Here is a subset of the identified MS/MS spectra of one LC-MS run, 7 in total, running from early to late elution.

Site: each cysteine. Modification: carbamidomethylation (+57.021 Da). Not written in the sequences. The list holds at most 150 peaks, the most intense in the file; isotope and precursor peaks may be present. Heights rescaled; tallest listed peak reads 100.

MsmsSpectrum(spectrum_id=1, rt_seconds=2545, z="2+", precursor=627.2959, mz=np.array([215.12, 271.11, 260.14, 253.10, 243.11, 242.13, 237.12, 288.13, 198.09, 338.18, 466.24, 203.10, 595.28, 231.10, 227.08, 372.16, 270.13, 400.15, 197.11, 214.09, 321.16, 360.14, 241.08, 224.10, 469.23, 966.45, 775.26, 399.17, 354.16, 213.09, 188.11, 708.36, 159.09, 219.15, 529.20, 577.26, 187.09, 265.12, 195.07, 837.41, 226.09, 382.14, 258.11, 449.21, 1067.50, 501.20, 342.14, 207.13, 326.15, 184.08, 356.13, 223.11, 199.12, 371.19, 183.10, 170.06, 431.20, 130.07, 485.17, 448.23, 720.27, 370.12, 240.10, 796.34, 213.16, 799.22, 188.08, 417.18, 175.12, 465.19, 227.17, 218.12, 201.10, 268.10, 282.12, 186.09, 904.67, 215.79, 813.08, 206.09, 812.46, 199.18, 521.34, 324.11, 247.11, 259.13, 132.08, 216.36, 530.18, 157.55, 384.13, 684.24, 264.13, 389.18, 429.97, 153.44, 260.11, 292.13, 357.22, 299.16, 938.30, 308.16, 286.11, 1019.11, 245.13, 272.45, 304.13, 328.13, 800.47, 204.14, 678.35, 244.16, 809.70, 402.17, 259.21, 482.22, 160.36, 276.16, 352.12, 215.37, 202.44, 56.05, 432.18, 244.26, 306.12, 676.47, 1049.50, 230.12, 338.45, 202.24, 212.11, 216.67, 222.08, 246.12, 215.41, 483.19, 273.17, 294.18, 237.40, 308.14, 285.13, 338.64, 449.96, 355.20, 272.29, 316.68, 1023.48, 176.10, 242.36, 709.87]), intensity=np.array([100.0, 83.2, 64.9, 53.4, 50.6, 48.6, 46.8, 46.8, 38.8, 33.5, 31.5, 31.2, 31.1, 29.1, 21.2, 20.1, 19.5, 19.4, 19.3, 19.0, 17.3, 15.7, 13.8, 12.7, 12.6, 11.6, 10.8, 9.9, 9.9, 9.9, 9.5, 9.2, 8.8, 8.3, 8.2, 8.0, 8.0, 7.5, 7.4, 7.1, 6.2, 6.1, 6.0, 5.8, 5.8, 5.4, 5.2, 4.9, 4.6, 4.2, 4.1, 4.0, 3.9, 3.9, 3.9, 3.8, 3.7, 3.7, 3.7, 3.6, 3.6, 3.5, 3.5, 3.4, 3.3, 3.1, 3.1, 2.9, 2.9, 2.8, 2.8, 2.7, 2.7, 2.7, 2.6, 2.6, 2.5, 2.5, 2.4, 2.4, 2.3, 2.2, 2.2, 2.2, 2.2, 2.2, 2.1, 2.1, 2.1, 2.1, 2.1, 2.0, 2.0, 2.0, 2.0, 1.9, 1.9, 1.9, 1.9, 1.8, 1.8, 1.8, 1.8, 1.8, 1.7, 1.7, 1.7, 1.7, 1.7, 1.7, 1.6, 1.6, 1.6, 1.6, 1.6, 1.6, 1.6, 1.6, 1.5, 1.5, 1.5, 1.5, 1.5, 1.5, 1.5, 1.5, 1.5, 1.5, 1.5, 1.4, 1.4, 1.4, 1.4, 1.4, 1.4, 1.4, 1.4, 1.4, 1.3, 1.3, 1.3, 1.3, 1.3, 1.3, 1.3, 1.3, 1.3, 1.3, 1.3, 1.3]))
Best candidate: WTEELEQYR (0.99)
Mass error: +3.9 ppm | Explained intensity: 26% | Neutral mass: 1252.577 Da | Residues whose order the peaks leave open: none
Explained peaks:
159.09 → immonium W
175.12 → y1
260.14 → a2
270.13 → b2-H2O
288.13 → b2
321.16 → y2-NH3
338.18 → y2
360.14 → int TEE
389.18 → a3
399.17 → b3-H2O
417.18 → b3
449.21 → y3-NH3
466.24 → y3
595.28 → y4
708.36 → y5
837.41 → y6
966.45 → y7
1049.50 → y8-H2O
1067.50 → y8

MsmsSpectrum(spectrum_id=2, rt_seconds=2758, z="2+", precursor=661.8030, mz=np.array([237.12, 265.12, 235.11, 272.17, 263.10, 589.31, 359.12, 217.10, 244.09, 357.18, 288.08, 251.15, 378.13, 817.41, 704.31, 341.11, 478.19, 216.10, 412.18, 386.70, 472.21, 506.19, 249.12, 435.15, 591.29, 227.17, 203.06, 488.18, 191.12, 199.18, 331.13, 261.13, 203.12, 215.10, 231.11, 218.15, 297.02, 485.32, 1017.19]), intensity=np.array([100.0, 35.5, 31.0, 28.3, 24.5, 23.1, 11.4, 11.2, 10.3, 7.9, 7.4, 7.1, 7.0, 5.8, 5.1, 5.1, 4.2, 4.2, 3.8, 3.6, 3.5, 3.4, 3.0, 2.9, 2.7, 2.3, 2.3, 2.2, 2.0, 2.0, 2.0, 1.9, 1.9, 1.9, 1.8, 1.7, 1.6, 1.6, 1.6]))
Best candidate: FDDGALDPGYPR (0.99)
Mass error: -1.8 ppm | Explained intensity: 43% | Neutral mass: 1321.591 Da | Residues whose order the peaks leave open: F1-D2, L6-D7, P8-Y10, P11-R12
Explained peaks:
235.11 → a2
244.09 → int DGA
263.10 → b2
272.17 → y2
357.18 → int DGAL
359.12 → int DDGA
378.13 → b3
435.15 → b4
478.19 → a5
488.18 → b5-H2O
506.19 → b5
589.31 → y5
817.41 → y7

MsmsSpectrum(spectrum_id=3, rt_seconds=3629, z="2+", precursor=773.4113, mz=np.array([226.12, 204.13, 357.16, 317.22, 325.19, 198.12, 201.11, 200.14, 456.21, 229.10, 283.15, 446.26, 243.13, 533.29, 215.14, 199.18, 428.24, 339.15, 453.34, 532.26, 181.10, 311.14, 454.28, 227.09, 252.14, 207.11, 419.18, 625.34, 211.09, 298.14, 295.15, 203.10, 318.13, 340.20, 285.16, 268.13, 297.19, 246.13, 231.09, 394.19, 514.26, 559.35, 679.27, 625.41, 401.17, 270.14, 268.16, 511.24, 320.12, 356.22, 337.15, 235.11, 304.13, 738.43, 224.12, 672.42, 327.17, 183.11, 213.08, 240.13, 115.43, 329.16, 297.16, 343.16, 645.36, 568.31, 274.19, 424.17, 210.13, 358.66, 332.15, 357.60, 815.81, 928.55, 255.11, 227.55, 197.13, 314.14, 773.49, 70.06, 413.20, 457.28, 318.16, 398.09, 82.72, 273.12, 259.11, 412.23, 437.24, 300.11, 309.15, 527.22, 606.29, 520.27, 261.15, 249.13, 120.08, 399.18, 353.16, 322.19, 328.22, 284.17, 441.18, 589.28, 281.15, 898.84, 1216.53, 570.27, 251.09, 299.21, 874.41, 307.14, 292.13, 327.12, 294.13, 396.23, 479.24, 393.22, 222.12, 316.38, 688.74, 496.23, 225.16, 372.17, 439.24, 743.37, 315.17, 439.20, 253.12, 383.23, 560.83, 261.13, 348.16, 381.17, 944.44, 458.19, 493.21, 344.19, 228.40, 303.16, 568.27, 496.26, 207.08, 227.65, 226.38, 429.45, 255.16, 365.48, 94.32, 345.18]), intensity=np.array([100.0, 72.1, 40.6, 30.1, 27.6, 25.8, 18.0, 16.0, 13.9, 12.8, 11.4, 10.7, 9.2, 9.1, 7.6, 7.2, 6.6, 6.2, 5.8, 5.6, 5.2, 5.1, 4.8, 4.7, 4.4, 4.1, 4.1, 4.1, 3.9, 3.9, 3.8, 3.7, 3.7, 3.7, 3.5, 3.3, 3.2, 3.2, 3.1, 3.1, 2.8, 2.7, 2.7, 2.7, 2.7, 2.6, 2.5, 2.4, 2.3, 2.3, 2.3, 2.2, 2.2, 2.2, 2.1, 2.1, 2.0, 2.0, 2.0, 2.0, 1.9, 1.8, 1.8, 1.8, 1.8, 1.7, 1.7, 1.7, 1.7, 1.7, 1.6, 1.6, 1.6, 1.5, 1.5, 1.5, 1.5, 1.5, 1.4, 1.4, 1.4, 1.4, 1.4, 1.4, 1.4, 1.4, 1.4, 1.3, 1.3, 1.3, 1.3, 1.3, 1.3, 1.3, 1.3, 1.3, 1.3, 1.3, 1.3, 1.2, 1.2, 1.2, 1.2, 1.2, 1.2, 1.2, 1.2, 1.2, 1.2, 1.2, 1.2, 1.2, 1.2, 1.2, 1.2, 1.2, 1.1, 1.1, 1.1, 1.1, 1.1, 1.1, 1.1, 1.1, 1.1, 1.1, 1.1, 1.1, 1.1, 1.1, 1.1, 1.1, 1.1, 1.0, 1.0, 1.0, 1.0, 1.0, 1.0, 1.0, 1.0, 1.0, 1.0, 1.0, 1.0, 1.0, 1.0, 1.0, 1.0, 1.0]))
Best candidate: MPQVSTETLLEIGK (0.99)
Mass error: -2.6 ppm | Explained intensity: 37% | Neutral mass: 1544.808 Da | Residues whose order the peaks leave open: M1-P2, V4-T8, G13-K14
Explained peaks:
70.06 → immonium P
201.11 → a2
204.13 → y2
211.09 → b2-H2O
229.10 → b2
299.21 → y3-H2O
314.14 → int TET-H2O
315.17 → int QVS
317.22 → y3
325.19 → int PQV
328.22 → int TLL
329.16 → a3
332.15 → int TET
339.15 → b3-H2O
356.22 → int LLE
357.16 → b3
419.18 → int STET
428.24 → y4-H2O
439.20 → b4-NH3
446.26 → y4
559.35 → y5
672.42 → y6
874.41 → b8

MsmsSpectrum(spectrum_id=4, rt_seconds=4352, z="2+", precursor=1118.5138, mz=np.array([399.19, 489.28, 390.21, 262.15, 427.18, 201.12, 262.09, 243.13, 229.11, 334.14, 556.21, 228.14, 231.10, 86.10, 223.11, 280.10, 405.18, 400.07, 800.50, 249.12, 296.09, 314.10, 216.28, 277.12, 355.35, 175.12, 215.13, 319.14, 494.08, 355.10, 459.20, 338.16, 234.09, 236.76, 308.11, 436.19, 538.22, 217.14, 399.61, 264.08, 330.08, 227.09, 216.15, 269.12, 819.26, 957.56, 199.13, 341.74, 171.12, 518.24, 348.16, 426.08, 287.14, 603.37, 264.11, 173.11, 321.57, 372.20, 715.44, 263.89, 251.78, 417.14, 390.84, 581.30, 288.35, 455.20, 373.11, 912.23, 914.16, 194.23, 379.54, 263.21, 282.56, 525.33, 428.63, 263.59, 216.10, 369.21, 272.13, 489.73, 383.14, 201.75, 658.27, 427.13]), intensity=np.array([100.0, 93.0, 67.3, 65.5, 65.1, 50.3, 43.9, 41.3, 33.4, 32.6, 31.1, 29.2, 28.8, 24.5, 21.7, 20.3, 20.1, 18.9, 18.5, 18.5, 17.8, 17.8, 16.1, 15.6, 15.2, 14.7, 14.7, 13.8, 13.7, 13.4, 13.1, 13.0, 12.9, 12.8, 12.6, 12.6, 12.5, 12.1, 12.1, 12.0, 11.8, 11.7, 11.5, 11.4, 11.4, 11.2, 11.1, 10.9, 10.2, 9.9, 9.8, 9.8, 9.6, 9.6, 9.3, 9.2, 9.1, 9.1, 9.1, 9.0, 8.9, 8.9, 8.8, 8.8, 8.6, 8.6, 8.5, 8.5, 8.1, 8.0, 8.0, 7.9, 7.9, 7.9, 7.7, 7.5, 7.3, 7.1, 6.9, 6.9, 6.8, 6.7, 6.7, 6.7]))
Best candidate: [-17.0265]-QSDIETCFGEEGANLIVQSR (0.90)
Mass error: +0.7 ppm | Explained intensity: 36% | Neutral mass: 2235.013 Da | Residues whose order the peaks leave open: Q1-D3, E5-E11, G12-N14
Explained peaks:
86.10 → immonium L/I
175.12 → y1
262.15 → y2
296.09 → b3-H2O
314.10 → b3
334.14 → int FGE
372.20 → y3-H2O
390.21 → y3
399.19 → a4
427.18 → b4
489.28 → y4
538.22 → b5-H2O
715.44 → y6
957.56 → y9

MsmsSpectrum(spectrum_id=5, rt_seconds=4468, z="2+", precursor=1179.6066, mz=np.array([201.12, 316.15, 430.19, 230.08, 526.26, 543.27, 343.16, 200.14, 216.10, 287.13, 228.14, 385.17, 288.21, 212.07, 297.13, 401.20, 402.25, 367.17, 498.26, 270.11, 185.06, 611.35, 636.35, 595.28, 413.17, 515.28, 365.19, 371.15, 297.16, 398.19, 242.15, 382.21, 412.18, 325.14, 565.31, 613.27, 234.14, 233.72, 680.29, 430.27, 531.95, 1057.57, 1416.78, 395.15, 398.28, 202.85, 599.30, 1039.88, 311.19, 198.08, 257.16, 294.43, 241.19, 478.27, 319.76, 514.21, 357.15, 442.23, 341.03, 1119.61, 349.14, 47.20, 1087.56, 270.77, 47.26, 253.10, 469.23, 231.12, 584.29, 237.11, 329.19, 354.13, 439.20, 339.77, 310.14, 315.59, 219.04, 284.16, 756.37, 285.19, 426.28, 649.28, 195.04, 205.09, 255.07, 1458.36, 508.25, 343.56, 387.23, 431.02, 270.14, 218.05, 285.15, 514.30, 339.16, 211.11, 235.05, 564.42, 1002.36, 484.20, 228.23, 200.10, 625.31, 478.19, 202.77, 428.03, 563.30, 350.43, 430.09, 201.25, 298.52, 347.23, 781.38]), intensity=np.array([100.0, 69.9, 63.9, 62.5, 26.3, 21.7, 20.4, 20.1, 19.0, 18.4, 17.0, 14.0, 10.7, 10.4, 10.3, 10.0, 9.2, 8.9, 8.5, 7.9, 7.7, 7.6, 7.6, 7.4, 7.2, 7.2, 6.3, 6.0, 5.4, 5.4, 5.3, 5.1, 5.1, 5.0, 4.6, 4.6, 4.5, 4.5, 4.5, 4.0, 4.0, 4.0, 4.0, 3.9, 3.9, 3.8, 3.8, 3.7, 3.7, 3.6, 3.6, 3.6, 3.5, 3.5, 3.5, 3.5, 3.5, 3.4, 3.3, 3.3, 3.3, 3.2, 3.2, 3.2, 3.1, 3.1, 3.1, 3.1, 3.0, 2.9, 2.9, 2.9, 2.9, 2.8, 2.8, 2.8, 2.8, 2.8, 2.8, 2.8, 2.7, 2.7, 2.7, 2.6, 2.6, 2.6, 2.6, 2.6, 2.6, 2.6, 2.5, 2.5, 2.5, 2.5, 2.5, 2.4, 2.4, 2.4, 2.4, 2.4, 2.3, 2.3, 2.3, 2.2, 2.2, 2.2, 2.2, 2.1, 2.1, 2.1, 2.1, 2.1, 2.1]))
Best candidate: SLDNISQALSELSNLHAYNLR (0.90)
Mass error: +0.5 ppm | Explained intensity: 44% | Neutral mass: 2357.199 Da | Residues whose order the peaks leave open: S1-L2, S6-L12, S13-H16, Y18-N19, L20-R21
Explained peaks:
201.12 → b2
287.13 → int SQA
288.21 → y2
316.15 → b3
343.16 → int LDN
412.18 → b4-H2O
413.17 → b4-NH3
430.19 → b4
515.28 → a5
526.26 → b5-NH3
543.27 → b5
565.31 → y4
613.27 → b6-NH3
636.35 → y5
756.37 → y6-NH3
1087.56 → y9

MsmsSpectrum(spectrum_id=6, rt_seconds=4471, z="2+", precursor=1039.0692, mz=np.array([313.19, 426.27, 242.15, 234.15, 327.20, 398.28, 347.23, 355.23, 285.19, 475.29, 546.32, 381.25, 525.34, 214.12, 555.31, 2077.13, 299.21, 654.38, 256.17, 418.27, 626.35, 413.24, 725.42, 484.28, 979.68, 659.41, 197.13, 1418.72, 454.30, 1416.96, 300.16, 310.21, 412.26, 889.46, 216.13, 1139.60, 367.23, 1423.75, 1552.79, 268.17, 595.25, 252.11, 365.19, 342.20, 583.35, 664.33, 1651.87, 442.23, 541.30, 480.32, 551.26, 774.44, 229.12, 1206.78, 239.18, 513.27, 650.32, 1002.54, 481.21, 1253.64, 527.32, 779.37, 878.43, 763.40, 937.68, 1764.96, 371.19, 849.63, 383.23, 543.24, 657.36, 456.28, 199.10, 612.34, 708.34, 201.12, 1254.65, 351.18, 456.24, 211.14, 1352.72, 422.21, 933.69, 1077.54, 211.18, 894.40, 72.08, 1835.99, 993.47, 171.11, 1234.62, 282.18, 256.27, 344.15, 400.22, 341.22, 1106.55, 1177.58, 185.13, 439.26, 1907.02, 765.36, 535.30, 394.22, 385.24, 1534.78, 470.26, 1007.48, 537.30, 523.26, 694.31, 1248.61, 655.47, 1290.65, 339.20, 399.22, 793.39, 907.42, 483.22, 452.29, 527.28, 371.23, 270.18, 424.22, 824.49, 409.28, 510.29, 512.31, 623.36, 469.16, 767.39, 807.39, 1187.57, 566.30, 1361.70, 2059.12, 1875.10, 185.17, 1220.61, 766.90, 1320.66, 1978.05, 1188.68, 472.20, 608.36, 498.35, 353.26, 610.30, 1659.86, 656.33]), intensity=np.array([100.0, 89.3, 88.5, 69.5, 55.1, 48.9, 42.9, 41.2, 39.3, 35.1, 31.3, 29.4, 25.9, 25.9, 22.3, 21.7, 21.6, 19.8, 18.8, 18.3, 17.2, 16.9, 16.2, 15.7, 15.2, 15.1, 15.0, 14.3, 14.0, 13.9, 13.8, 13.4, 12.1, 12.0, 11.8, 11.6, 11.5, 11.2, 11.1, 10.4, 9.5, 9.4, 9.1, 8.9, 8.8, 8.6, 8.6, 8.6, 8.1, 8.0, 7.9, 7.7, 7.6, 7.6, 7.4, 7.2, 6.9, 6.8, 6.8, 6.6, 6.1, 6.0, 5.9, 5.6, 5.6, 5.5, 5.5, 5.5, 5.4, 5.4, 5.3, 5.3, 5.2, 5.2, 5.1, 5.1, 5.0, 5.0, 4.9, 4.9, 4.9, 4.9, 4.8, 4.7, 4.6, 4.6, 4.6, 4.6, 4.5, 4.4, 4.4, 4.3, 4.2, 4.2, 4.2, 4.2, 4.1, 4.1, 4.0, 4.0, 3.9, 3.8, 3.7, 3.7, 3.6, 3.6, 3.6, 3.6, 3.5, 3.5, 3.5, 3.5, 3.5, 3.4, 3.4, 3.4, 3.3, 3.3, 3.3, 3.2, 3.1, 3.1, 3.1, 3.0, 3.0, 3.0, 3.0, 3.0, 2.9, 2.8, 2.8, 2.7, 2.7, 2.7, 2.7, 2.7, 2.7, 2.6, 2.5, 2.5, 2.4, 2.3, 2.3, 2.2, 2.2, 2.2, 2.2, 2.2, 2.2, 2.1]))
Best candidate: VAAALVEAVNHIDDIAGALSK (0.99)
Mass error: +1.1 ppm | Explained intensity: 63% | Neutral mass: 2076.124 Da | Residues whose order the peaks leave open: S20-K21
Explained peaks:
72.08 → immonium V
171.11 → b2
185.13 → int AL
201.12 → int LS
214.12 → int VN
216.13 → y2-H2O
229.12 → int VE
234.15 → y2
242.15 → b3
252.11 → int NH
256.17 → int AAL
285.19 → a4
300.16 → int VEA
313.19 → b4
327.20 → int AAAL
342.20 → int LVE
344.15 → int IDD
347.23 → y3
351.18 → int VNH
355.23 → int AALV
398.28 → a5
399.22 → int VEAV
413.24 → int ALVE
418.27 → y4
422.21 → int AVNH
426.27 → b5
475.29 → y5
525.34 → b6
546.32 → y6
654.38 → b7
659.41 → y7
725.42 → b8
774.44 → y8
824.49 → b9
889.46 → y9
1002.54 → y10
1139.60 → y11
1188.68 → b12
1253.64 → y12
1254.65 → y12 13C
1352.72 → y13
1423.75 → y14
1534.78 → y15-H2O
1552.79 → y15
1651.87 → y16
1659.86 → b17
1764.96 → y17
1835.99 → y18
1907.02 → y19
1978.05 → y20
2077.13 → parent

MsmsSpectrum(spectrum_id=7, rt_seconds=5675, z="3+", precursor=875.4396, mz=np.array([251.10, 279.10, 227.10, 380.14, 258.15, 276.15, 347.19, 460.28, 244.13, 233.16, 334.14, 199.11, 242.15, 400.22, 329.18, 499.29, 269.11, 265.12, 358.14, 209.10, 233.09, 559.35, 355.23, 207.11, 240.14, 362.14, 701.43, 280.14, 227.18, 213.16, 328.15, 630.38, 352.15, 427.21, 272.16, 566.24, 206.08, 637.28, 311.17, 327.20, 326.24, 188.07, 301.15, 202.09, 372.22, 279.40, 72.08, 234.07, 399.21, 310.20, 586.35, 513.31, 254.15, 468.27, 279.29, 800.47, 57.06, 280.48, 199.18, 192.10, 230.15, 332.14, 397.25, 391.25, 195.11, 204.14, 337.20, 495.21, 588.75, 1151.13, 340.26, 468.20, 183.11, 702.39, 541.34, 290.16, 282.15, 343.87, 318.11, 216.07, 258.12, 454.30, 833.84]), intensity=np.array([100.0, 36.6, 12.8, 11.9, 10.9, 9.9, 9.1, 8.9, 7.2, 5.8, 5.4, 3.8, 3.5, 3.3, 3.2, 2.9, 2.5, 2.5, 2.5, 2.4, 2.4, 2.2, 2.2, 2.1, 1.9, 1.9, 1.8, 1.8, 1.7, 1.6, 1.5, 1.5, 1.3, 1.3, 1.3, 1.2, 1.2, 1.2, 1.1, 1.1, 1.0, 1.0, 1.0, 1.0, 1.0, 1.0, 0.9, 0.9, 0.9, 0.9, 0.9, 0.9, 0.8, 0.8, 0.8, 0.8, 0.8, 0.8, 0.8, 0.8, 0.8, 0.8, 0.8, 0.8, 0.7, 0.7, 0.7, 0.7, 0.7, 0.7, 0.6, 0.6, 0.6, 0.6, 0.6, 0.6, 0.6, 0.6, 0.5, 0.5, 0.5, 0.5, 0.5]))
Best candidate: DYTPEMHAAFDKFLSAVAAVLAEK (0.90)
Mass error: -0.9 ppm | Explained intensity: 81% | Neutral mass: 2623.297 Da | Residues whose order the peaks leave open: D1-Y2, P4-A16, V17-A18, E23-K24
Explained peaks:
72.08 → immonium V
199.11 → int TP
209.10 → int HA
213.16 → int VL
227.10 → int PE
242.15 → int AVA
244.13 → int DK
251.10 → a2
258.15 → y2-H2O
269.11 → int MH
276.15 → y2
279.10 → b2
280.14 → int HAA
328.15 → int TPE
329.18 → y3-H2O
334.14 → int AFD
347.19 → y3
352.15 → a3
355.23 → int AAVL
358.14 → int PEM
362.14 → b3-H2O
380.14 → b3
427.21 → int HAAF
460.28 → y4
541.34 → y5-H2O
559.35 → y5
566.24 → int PEMHA
630.38 → y6
637.28 → int PEMHAA
800.47 → y8

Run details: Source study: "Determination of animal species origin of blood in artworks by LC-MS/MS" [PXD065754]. Sample conditions: extract: tryptic peptide digest. Digestion was done with trypsin. The peptides were measured on timsTOF HT.